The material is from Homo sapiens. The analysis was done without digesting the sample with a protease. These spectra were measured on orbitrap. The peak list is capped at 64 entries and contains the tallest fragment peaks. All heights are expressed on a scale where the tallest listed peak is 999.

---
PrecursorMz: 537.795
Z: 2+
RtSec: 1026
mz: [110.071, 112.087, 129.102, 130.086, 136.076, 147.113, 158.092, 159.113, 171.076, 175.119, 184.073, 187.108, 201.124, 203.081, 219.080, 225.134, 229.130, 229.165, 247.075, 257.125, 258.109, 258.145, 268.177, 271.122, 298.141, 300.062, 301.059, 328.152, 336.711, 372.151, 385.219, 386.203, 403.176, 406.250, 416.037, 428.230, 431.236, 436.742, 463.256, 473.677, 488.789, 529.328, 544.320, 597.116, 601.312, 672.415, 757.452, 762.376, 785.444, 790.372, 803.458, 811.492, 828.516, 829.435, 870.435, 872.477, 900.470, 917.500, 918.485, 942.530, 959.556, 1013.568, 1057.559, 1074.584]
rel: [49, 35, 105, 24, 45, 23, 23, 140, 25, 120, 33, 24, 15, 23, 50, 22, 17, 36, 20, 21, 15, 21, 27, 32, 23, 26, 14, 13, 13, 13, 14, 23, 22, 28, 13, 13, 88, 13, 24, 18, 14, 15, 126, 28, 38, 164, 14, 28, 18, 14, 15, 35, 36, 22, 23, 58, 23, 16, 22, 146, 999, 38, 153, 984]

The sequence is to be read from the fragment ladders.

Neutral mass 1073.575 Da (precursor m/z 537.795, 2+).

Here is the y series, read from the C-terminus and starting from water plus a proton (19.018):
y1 175.119: +156.101 = R
y 431.236: +256.117 = a gap consistent with Q + Q
y 544.320: +113.084 = L/I
y 672.415: +128.095 = K
y 828.516: +156.101 = R
y 959.556: +131.040 = M
From the final y ion to the whole peptide (MH+): 115.03 = D

b ions: N-terminus first, starting mass one proton (1.007):
b2 247.075: +246.068 = a gap that may be D + M (this step gives no order)
b3 403.176: +156.101 = R
b 829.435: +426.259 = an unresolved gap
b 900.470: +71.035 = A
How far from the last b ion to MH+ minus water? 156.10 = R

Across the two ladders, b 829.435 to the complement of y 431.236: 185.08 = a gap that may be A + N, or G + Q (this step gives no order)

These singly charged ions give only part of the sequence: DMRKL(185.08 Da)AR. Any L could be I.

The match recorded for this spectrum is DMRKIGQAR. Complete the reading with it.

185.08: GQ, 185.080 by calculation
Its calculated mass is 1073.576 Da, and the precursor gives 1073.575.

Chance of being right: 99%
Identified fragments:
immonium R-17	112.087
y1-17	158.092
y1	175.119
a2	219.080
y2-17	229.130
b2	247.075
internal GQA	257.125
y6^2+	336.711
b3	403.176
y7-17^2+	406.250
y4	431.236
internal MRKI	529.328
y5	544.320
y6	672.415
y7-17	811.492
y7	828.516
b7	829.435
a8	872.477
b8	900.470
y8-17	942.530
y8	959.556
prec	1074.584